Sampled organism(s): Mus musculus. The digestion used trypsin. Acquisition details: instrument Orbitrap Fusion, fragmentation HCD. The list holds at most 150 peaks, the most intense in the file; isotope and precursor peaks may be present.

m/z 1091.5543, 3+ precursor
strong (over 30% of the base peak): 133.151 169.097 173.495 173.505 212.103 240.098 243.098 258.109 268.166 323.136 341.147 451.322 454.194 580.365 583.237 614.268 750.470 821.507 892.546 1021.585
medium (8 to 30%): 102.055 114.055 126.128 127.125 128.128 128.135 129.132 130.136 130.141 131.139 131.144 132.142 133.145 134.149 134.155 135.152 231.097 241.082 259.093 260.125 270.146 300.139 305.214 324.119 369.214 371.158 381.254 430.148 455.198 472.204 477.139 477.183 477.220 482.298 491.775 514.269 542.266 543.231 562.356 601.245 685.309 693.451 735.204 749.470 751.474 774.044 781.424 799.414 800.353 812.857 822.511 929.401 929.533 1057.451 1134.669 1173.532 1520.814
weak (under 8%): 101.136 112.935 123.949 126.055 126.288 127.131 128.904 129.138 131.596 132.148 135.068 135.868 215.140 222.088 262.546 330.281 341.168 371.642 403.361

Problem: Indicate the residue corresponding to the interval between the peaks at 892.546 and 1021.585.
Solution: The spacing comes out at 129.039. That corresponds to glutamate (E), residue mass 129.043.

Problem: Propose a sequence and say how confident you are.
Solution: (ac)-AEQTEPAVITPAMLEEEEQLEAAGLEK(tmtpro)
How sure: firm, 99%

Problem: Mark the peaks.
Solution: 451.322 -> y1, 580.365 -> y2, 693.451 -> y3, 750.470 -> y4, 821.507 -> y5, 892.546 -> y6, 1021.585 -> y7, 1134.669 -> y8, 1520.814 -> y11, 114.055 -> b1, 243.098 -> b2, 371.158 -> b3, 472.204 -> b4, 601.245 -> b5, 562.356 -> y2-H2O, 454.194 -> b4-H2O, 583.237 -> b5-H2O, 169.097 -> int. PA, 215.140 -> int. IT, 231.097 -> int. TE, 240.098 -> int. EQ-H2O, 241.082 -> int. EE-H2O, 258.109 -> int. EQ, 259.093 -> int. EE, 268.166 -> int. PAV, 270.146 -> int. TPA, 300.139 -> int. PAM, 381.254 -> int. PAVI, 482.298 -> int. PAVIT, 542.266 -> int. PAMLE, 102.055 -> E immonium, 305.214 -> whole tag, 126.128 -> tag reporter, 127.125 -> tag reporter, 127.131 -> tag reporter, 128.128 -> tag reporter, 128.135 -> tag reporter, 129.132 -> tag reporter, 129.138 -> tag reporter, 130.136 -> tag reporter, 130.141 -> tag reporter, 131.139 -> tag reporter, 131.144 -> tag reporter, 132.142 -> tag reporter, 132.148 -> tag reporter, 133.145 -> tag reporter, 133.151 -> tag reporter, 134.149 -> tag reporter, 134.155 -> tag reporter, 135.152 -> tag reporter, 455.198 -> b4-H2O isotope, 751.474 -> y4 isotope, 822.511 -> y5 isotope

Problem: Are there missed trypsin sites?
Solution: There are none.

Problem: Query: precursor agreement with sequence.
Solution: Using the theoretical m/z of 1091.5520, one obtains an error of +2.1 ppm.

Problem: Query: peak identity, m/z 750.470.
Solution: mz=750.470; ion=y4; description=the last 4 residues (GLEK), charge 1+

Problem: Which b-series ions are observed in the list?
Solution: b1, b2, b3, b4 and b5.